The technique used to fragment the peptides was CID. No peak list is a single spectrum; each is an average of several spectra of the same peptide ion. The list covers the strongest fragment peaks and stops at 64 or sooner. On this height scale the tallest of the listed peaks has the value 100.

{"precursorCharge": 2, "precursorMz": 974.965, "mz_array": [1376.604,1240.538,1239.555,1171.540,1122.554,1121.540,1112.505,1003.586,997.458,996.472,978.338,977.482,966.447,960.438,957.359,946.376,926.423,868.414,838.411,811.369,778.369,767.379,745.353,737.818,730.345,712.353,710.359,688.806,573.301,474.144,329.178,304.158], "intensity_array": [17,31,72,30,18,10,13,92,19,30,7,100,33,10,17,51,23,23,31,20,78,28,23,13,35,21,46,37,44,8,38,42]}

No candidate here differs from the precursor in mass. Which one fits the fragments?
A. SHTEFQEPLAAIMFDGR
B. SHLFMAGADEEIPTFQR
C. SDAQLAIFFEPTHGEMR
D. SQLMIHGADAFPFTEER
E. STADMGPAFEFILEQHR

D

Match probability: 99%
Peak annotations: 304.16 [y2], 329.18 [b3], 573.30 [b5], 688.81 [y12^2], 710.36 [b6], 745.35 [y13^2], 767.38 [b7], 778.37 [y6], 838.41 [b8], 966.45 [prec-NH3^2], 996.47 [y8], 1171.54 [b11], 1239.56 [y11], 1240.54 [y11 M+1], 1376.60 [y12]